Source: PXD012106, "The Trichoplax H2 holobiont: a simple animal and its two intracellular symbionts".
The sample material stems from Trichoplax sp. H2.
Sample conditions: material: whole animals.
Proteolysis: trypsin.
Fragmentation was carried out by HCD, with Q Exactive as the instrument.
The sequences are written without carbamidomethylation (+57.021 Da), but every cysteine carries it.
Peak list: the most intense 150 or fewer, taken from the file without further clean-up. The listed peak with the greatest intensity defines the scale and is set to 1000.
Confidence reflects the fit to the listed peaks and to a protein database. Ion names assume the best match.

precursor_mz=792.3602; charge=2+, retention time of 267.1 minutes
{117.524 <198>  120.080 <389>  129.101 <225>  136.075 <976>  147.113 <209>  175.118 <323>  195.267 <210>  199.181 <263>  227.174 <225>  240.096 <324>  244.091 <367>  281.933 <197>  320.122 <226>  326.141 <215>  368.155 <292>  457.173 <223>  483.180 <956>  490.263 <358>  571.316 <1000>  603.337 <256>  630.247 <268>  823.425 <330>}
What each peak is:
120.08 → immonium F
129.10 → y1-H2O
136.08 → immonium Y
147.11 → y1
240.10 → b2
244.09 → int(QD)
368.16 → b3
483.18 → b4
490.26 → y4
603.34 → y5
630.25 → b5
823.43 → y7
Proposed sequence: [-17.0265]-QQQDFMGYLSQQK
Reliability: confident
Theoretical neutral mass: 1582.7086 Da; Explained intensity: 62%; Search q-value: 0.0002